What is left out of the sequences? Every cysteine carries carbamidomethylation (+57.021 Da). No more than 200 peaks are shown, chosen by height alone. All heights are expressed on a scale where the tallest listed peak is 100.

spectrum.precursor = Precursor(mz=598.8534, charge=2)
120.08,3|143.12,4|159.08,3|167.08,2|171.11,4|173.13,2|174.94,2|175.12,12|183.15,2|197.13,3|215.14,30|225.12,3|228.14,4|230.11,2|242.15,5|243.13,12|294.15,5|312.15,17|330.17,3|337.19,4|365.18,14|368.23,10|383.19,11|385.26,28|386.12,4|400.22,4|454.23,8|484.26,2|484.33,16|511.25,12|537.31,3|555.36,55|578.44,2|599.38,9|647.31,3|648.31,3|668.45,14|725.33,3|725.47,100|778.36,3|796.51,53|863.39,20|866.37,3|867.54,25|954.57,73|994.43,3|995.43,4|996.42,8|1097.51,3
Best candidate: ELSAAGIAVPIR, near certain
Explained intensity: 81%
Labelled peaks:
725.47 → y_7
954.57 → y_10
555.36 → y_5
796.51 → y_8
215.14 → a_2
385.26 → y_3
867.54 → y_9
312.15 → b_3-H2O
484.33 → y_4
668.45 → y_6
175.12 → y_1
243.13 → b_2
511.25 → b_6-H2O
383.19 → b_4-H2O
368.23 → y_3-NH3
454.23 → b_5-H2O
242.15 → internal AGI
143.12 → internal GI-CO
171.11 → internal GI
225.12 → b_2-H2O
197.13 → internal VP
330.17 → b_3
159.08 → internal SA
230.11 → internal SAA

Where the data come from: Species in the dataset: Spodoptera frugiperda and Trichoplusia ni. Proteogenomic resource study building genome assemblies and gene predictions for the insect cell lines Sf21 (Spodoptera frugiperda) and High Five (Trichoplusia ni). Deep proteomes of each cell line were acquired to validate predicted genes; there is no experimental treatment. Experimental condition: strain: High Five; material: cells; extract: tryptic peptides, high pH reversed-phase prefractionated; method: MaxQuant Andromeda peak list, HCD FTMS. The protein sample was treated with trypsin for digestion. These are deconvoluted peaks, so an ion of higher charge, the precursor included, can appear at its 1+ m/z.